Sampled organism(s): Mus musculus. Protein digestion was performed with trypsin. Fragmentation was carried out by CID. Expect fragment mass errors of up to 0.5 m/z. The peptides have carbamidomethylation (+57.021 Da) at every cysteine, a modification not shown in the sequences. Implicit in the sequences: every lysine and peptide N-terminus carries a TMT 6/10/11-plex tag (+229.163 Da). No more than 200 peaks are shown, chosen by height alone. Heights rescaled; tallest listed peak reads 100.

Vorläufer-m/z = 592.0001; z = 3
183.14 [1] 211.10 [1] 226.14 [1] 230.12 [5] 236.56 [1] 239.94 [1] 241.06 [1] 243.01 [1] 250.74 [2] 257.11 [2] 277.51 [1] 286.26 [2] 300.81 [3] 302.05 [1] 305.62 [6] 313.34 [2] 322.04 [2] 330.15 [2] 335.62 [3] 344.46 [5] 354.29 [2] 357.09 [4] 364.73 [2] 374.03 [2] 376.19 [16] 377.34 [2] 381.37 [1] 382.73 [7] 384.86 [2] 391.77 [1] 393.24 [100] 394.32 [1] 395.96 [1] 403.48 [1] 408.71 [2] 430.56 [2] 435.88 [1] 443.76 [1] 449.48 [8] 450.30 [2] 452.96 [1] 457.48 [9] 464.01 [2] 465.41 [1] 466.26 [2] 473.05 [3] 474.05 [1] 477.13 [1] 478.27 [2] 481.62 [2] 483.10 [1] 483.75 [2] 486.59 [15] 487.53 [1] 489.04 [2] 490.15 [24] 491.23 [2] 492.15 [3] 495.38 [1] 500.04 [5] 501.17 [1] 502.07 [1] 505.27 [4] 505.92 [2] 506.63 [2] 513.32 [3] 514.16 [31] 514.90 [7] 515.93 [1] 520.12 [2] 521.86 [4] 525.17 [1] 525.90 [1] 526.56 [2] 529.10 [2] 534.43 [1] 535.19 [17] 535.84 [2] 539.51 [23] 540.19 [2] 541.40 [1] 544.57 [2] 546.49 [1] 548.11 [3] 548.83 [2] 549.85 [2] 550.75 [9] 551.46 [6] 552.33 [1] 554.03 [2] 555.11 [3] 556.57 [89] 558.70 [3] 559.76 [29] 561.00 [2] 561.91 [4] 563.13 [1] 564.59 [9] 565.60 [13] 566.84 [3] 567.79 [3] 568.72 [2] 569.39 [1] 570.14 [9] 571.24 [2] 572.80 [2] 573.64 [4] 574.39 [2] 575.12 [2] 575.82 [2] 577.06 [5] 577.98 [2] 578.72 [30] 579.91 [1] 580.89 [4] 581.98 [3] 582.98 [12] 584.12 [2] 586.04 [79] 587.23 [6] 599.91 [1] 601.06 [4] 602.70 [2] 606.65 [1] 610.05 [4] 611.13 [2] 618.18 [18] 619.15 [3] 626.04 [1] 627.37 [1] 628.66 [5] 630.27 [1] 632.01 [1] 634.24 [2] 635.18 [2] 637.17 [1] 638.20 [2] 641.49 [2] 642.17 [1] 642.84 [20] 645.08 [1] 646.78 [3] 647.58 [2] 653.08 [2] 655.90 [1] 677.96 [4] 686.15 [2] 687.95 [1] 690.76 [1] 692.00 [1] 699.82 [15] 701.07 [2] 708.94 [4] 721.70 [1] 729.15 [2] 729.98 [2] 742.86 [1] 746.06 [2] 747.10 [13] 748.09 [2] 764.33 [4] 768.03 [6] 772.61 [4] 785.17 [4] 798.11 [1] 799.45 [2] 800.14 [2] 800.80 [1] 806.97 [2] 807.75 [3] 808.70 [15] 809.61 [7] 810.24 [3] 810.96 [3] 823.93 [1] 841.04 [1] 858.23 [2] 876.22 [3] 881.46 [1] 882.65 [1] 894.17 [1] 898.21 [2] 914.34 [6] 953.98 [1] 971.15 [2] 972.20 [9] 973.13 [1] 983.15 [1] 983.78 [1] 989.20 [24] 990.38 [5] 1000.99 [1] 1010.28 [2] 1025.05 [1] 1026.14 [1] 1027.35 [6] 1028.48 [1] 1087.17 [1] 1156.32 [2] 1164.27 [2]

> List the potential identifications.
1. RNVADLEEQNK [near certain, 99%]

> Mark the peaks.
376.19 y1; 377.34 y1 isotope; 393.24 b5(2+); 449.48 b6(2+); 486.59 y6-NH3(2+) or y6-H2O(2+); 490.15 y2; 491.23 y2 isotope; 500.04 b2; 501.17 b2 isotope; 514.16 b7(2+); 570.14 b8-NH3(2+) or b8-H2O(2+); 578.72 b8(2+); 586.04 p-H2O(3+); 618.18 y3; 619.15 y3 isotope; 642.84 b9(2+); 699.82 b10(2+); 747.10 y4; 748.09 y4 isotope; 785.17 b5; 876.22 y5; 989.20 y6; 990.38 y6 isotope; 1027.35 b7; 1028.48 b7 isotope